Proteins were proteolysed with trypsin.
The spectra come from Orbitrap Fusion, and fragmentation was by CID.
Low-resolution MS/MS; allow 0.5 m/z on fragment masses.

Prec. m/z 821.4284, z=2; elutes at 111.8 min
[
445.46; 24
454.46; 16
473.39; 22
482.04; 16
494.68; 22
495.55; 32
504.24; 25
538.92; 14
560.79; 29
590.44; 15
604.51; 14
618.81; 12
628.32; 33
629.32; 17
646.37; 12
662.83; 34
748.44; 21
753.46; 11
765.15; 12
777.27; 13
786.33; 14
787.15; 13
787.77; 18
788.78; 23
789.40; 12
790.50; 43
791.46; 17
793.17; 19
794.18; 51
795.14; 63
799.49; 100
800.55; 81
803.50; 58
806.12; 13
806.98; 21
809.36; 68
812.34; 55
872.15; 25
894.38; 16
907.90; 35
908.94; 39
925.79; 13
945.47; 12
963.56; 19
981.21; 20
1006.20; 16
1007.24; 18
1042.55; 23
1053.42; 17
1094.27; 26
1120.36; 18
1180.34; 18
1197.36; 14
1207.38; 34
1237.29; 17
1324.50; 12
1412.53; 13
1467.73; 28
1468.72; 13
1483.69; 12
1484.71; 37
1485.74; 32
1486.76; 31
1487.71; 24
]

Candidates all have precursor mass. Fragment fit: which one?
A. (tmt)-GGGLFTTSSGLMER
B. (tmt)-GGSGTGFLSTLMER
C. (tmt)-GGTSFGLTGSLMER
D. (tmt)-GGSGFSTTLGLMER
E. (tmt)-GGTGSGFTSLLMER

(tmt)-GGTGSGFTSLLMER, option E.

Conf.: high, 99%
Peak assignments: b6-H2O at 628.32; b6-H2O M+1 at 629.32; b6 at 646.37; y6 at 748.44; b7 at 793.17; prec-H2O²⁺ at 812.34; b8 at 894.38; b9 at 981.21; y9 at 1053.42; b10 at 1094.27; y11 at 1197.36; b11 at 1207.38; b13 at 1467.73; b13 M+1 at 1468.72